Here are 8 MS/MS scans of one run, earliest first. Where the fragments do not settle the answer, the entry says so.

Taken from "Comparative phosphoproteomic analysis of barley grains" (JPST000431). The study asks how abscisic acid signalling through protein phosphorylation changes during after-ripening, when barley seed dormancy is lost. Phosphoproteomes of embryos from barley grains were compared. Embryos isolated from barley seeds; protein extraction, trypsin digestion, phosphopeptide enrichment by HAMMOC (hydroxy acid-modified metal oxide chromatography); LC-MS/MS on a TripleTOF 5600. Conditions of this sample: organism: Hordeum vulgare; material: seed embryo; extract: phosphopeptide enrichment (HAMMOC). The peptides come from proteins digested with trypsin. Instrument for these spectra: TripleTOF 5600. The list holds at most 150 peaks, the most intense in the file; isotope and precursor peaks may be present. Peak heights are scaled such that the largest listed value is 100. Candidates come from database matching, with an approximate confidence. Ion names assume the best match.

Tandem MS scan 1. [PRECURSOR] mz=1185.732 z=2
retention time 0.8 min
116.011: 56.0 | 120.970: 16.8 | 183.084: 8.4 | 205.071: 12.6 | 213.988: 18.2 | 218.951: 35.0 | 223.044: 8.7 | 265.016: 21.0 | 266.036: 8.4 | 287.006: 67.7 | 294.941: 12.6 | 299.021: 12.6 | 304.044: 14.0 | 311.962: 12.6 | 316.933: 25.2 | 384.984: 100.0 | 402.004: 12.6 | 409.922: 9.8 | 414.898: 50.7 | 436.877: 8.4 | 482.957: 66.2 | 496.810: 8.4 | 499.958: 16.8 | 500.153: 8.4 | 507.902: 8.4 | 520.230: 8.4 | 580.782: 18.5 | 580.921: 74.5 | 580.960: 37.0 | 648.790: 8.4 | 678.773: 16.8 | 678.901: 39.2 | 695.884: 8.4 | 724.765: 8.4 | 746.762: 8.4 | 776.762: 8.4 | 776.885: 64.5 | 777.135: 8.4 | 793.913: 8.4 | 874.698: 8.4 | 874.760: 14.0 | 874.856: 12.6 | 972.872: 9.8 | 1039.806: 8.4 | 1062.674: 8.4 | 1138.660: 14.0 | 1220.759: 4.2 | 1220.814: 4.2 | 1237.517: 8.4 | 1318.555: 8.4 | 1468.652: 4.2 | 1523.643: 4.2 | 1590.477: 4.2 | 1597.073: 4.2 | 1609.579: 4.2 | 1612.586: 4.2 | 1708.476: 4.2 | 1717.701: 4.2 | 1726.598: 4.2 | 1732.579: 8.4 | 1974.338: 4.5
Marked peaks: none
First choice: not identified
Measured neutral mass: 2369.449 Da

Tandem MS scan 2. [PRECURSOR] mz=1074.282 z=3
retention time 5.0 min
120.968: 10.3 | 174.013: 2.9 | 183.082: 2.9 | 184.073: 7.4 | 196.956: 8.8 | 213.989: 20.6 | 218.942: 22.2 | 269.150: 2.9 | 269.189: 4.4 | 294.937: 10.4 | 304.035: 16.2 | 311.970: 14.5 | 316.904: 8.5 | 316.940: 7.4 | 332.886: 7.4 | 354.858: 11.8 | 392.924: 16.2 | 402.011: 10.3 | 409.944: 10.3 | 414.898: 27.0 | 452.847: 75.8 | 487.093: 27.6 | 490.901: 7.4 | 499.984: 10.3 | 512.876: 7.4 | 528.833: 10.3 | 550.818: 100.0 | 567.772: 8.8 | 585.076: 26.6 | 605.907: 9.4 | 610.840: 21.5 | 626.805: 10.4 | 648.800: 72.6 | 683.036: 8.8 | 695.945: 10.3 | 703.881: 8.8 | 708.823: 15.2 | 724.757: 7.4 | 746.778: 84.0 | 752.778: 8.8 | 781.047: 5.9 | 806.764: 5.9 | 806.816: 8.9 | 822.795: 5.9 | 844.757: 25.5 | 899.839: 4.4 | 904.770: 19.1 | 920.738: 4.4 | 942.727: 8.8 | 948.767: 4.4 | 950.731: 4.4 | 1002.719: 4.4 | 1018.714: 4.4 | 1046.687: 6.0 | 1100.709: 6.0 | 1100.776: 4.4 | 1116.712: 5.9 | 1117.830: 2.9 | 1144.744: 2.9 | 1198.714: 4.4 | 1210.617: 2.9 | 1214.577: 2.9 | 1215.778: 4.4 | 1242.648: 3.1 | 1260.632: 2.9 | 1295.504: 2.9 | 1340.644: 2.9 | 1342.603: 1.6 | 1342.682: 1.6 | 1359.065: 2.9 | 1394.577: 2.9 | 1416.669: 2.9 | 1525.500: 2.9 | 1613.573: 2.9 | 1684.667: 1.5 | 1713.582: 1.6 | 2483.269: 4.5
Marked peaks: none
First choice: no peptide assigned
Measured neutral mass: 3219.824 Da

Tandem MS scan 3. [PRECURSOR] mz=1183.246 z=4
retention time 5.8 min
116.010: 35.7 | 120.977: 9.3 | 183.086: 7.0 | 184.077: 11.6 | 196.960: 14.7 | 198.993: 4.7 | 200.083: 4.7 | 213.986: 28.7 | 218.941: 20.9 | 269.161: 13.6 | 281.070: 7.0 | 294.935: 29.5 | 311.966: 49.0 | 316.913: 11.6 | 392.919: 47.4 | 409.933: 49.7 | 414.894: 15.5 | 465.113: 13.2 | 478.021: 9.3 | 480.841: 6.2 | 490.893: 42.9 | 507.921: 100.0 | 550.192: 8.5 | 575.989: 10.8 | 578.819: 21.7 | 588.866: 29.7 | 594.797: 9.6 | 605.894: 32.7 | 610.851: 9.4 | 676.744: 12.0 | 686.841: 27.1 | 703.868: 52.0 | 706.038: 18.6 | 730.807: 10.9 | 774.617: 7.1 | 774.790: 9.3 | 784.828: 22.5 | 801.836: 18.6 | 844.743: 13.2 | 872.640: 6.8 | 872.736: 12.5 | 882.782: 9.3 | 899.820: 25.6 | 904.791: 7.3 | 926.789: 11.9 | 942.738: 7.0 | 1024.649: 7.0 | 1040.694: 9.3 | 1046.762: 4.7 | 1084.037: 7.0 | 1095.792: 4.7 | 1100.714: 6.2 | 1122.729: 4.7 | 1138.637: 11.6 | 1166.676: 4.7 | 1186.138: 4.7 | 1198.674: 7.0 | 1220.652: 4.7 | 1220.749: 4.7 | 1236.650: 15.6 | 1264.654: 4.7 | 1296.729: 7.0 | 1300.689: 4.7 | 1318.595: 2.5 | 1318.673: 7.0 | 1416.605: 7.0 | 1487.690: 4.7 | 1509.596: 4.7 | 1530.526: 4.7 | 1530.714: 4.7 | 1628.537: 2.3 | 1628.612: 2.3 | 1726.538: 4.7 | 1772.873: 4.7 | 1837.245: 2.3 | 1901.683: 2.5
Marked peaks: none
First choice: unknown
Measured neutral mass: 4728.955 Da

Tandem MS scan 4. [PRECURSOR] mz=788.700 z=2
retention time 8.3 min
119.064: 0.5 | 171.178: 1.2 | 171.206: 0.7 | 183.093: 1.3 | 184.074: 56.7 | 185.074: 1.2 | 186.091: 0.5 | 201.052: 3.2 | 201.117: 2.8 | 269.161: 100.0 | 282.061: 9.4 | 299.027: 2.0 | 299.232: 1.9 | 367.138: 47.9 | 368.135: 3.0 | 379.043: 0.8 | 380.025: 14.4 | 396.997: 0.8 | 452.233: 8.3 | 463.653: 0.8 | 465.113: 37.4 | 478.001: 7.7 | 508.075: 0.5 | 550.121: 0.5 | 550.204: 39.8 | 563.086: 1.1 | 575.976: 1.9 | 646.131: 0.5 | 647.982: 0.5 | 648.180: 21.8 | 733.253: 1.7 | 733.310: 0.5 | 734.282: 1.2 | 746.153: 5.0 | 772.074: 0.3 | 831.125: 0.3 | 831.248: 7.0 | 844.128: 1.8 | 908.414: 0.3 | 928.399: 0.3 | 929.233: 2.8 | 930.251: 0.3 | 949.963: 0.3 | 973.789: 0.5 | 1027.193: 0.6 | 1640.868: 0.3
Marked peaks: none
First choice: none found
Measured neutral mass: 1575.385 Da

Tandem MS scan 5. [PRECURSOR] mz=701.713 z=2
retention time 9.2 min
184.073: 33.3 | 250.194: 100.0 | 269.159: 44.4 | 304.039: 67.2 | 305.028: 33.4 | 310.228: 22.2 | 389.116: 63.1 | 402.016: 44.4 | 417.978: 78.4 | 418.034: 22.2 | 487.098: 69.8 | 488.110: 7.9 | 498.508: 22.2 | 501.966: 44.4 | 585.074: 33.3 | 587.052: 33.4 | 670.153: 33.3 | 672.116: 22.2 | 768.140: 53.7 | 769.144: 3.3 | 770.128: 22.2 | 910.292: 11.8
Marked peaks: none
First choice: no peptide assigned
Measured neutral mass: 1401.411 Da

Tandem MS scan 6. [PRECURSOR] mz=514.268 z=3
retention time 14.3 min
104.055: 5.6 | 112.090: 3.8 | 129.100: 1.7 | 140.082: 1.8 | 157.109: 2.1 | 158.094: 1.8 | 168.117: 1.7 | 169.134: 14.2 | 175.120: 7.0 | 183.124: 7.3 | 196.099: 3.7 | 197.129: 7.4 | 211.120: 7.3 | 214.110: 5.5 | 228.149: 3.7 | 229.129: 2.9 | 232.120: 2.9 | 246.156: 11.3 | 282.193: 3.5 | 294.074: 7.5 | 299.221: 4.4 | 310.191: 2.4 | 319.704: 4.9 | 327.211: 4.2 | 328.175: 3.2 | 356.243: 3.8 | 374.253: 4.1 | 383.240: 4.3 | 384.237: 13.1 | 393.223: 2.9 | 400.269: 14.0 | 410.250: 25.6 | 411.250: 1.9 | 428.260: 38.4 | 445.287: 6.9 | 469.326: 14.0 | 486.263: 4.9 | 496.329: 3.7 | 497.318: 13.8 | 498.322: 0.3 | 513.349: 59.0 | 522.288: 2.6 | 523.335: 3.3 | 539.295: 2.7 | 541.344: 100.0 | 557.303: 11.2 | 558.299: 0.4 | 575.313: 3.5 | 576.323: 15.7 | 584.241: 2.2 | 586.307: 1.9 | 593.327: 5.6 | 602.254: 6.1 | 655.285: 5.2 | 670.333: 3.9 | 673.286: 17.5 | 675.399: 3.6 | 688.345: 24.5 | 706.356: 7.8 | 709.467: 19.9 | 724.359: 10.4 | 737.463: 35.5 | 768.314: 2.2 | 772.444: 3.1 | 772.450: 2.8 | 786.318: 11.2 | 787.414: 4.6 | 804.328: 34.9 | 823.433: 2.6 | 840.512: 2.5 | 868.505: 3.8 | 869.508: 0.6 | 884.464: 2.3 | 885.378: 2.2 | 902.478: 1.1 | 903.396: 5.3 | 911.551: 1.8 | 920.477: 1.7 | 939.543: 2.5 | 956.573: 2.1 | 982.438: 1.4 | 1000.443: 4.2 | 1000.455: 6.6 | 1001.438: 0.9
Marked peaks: none
First choice: no confident match
Measured neutral mass: 1539.782 Da

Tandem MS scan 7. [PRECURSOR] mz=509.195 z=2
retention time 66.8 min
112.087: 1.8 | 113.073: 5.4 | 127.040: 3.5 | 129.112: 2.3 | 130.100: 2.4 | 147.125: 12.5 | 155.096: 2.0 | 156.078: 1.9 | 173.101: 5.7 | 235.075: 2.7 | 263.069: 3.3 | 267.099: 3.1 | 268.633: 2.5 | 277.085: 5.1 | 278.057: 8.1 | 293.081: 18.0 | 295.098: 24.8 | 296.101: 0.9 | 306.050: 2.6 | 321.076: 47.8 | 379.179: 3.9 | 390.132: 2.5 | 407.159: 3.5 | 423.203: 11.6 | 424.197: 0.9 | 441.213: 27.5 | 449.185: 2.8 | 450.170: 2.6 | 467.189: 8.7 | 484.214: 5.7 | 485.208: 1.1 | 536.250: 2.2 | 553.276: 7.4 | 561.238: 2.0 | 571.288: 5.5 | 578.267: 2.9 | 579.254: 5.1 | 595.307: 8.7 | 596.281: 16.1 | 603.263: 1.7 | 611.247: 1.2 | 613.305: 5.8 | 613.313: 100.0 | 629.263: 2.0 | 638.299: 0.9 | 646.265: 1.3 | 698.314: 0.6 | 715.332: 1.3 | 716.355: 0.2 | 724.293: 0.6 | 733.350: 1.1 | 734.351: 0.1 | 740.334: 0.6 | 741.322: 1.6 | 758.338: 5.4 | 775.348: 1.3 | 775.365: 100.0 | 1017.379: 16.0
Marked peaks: none
First choice: none found
Measured neutral mass: 1016.375 Da

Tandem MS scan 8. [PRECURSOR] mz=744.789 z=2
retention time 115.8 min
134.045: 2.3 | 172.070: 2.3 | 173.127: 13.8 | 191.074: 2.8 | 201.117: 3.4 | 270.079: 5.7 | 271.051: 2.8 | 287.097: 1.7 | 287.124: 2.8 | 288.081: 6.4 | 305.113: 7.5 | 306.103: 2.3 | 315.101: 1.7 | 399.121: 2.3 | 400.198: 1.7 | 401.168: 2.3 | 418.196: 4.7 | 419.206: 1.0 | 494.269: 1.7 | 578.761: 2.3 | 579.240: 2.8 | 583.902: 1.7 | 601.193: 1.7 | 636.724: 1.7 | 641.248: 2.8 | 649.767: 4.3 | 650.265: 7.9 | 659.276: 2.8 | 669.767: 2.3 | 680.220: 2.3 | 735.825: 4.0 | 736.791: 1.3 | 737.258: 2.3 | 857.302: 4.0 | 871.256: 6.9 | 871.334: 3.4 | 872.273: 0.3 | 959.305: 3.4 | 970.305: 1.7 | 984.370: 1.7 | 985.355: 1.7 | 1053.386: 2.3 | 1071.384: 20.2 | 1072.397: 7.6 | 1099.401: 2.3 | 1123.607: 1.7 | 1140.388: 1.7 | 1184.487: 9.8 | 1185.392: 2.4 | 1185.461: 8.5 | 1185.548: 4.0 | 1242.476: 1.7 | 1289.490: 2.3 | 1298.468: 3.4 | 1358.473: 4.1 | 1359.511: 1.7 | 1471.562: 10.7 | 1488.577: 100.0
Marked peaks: none
First choice: unassigned
Measured neutral mass: 1487.563 Da